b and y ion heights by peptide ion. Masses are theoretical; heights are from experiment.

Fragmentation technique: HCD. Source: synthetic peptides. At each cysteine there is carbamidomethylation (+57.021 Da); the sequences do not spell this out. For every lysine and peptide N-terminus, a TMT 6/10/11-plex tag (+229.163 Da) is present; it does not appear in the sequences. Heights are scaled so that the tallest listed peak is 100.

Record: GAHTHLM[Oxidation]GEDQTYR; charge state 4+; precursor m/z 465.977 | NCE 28
175.119 Th / 28.0 "y1"
331.843 Th / 29.0 "b7^3"
338.182 Th / 74.0 "y2"
350.850 Th / 10.0 "b8^3"
367.201 Th / 66.0 "b5^2"
393.864 Th / 19.0 "b9^3"
423.743 Th / 43.0 "b6^2"
432.206 Th / 47.0 "b10^3"
439.230 Th / 100.0 "y3"
497.261 Th / 52.0 "b7^2"
525.771 Th / 56.0 "b8^2"
567.289 Th / 36.0 "y4"
590.293 Th / 48.0 "b9^2"
647.806 Th / 48.0 "b10^2"
682.315 Th / 30.0 "y5"
733.394 Th / 12.0 "b5"

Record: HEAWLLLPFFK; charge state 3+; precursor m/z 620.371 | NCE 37
248.639 Th / 2.0 "b2^2"
284.158 Th / 7.0 "b3^2"
367.229 Th / 8.0 "b1"
376.276 Th / 30.0 "y1"
377.198 Th / 49.0 "b4^2"
384.236 Th / 16.0 "y4^2"
433.740 Th / 38.0 "b5^2"
440.778 Th / 1.0 "y5^2"
490.282 Th / 4.0 "b6^2"
496.272 Th / 14.0 "b2"
523.344 Th / 61.0 "y2"
567.309 Th / 42.0 "b3"
670.413 Th / 34.0 "y3"
753.388 Th / 63.0 "b4"
767.465 Th / 100.0 "y4"
866.472 Th / 56.0 "b5"
880.549 Th / 5.0 "y5"
979.556 Th / 25.0 "b6"
993.633 Th / 1.0 "y6"
1092.640 Th / 4.0 "b7"

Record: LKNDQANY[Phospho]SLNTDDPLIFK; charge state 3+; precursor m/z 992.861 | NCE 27
343.254 Th / 5.0 "b1"
376.276 Th / 30.0 "y1"
423.786 Th / 4.0 "y5^2"
465.295 Th / 46.0 "b4^2"
523.344 Th / 45.0 "y2"
529.324 Th / 10.0 "b5^2"
564.843 Th / 15.0 "b6^2"
621.864 Th / 12.0 "b7^2"
636.428 Th / 13.0 "y3"
743.379 Th / 22.0 "b8^2"
749.512 Th / 5.0 "y4"
786.895 Th / 25.0 "b9^2"
843.437 Th / 38.0 "b10^2"
846.565 Th / 86.0 "y5"
900.458 Th / 42.0 "b11^2"
929.582 Th / 5.0 "b4"
1008.496 Th / 45.0 "b13^2"
1066.009 Th / 100.0 "b14^2"
1076.619 Th / 12.0 "y7"
1171.078 Th / 10.0 "b16^2"
1177.667 Th / 12.0 "y8"
1227.620 Th / 8.0 "b17^2"
1291.710 Th / 13.0 "y9"

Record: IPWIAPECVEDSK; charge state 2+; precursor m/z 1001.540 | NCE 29
343.254 Th / 100.0 "b1"
376.276 Th / 3.0 "y1"
440.307 Th / 1.0 "b2"
463.308 Th / 28.0 "y2"
578.335 Th / 4.0 "y3"
596.789 Th / 4.0 "y8^2"
626.386 Th / 10.0 "b3"
632.308 Th / 4.0 "y9^2"
707.377 Th / 4.0 "y4"
739.470 Th / 18.0 "b4"
806.446 Th / 2.0 "y5"
810.508 Th / 25.0 "b5"
830.416 Th / 56.0 "y12^2"
966.476 Th / 4.0 "y6"
1036.603 Th / 1.0 "b7"
1192.572 Th / 50.0 "y8"
1263.609 Th / 30.0 "y9"
1376.693 Th / 8.0 "y10"
1424.745 Th / 1.0 "b10"
1539.771 Th / 12.0 "b11"
1562.772 Th / 1.0 "y11"
1659.825 Th / 68.0 "y12"

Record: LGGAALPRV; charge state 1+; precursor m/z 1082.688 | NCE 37
343.254 Th / 12.0 "b1"
371.240 Th / 15.0 "y3"
400.276 Th / 6.0 "b2"
457.297 Th / 12.0 "b3"
484.324 Th / 3.0 "y4"
528.334 Th / 45.0 "b4"
555.361 Th / 3.0 "y5"
599.371 Th / 100.0 "b5"
683.420 Th / 1.0 "y7"
712.456 Th / 63.0 "b6"
740.441 Th / 2.0 "y8"
965.609 Th / 6.0 "b8"

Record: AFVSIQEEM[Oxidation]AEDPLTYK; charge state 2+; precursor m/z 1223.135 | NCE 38
301.207 Th / 53.0 "b1"
376.276 Th / 49.0 "y1"
448.276 Th / 74.0 "b2"
539.339 Th / 39.0 "y2"
547.344 Th / 52.0 "b3"
634.376 Th / 58.0 "b4"
640.387 Th / 34.0 "y3"
747.460 Th / 23.0 "b5"
753.471 Th / 4.0 "y4"
850.524 Th / 100.0 "y5"
875.519 Th / 18.0 "b6"
965.551 Th / 9.0 "y6"
1004.561 Th / 14.0 "b7"
1094.593 Th / 3.0 "y7"
1133.604 Th / 10.0 "b8"
1165.630 Th / 5.0 "y8"
1280.639 Th / 2.0 "b9"

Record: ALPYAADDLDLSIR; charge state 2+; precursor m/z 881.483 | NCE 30
175.119 Th / 8.0 "y1"
301.207 Th / 47.0 "b1"
414.291 Th / 100.0 "b2"
488.319 Th / 54.0 "y4"
674.407 Th / 10.0 "b4"
674.841 Th / 5.0 "y12^2"
716.430 Th / 33.0 "y6"
745.445 Th / 12.0 "b5"
816.482 Th / 7.0 "b6"
831.457 Th / 22.0 "y7"
931.509 Th / 13.0 "b7"
946.484 Th / 6.0 "y8"
1017.521 Th / 5.0 "y9"
1046.536 Th / 17.0 "b8"
1088.558 Th / 7.0 "y10"
1274.647 Th / 17.0 "b10"
1348.674 Th / 52.0 "y12"
1461.758 Th / 6.0 "y13"

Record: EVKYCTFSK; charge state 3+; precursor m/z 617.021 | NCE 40
359.213 Th / 100.0 "b1"
376.276 Th / 49.0 "y1"
408.273 Th / 33.0 "b3^2"
458.281 Th / 43.0 "b2"
463.308 Th / 67.0 "y2"
489.805 Th / 18.0 "b4^2"
569.820 Th / 30.0 "b5^2"
610.376 Th / 51.0 "y3"
620.344 Th / 25.0 "b6^2"
693.878 Th / 15.0 "b7^2"
696.391 Th / 22.0 "y7^2"
711.424 Th / 44.0 "y4"
737.394 Th / 13.0 "b8^2"
745.926 Th / 32.0 "y8^2"
815.539 Th / 11.0 "b3"
871.455 Th / 49.0 "y5"
978.602 Th / 6.0 "b4"
1034.518 Th / 46.0 "y6"
1138.633 Th / 4.0 "b5"
1239.681 Th / 4.0 "b6"
1386.749 Th / 3.0 "b7"
1391.776 Th / 1.0 "y7"
1473.781 Th / 2.0 "b8"

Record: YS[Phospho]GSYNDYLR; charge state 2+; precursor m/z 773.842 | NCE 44
175.119 Th / 100.0 "y1"
288.203 Th / 11.0 "y2"
393.234 Th / 24.0 "b1"
451.266 Th / 58.0 "y3"
566.293 Th / 4.0 "y4"
987.453 Th / 3.0 "y8"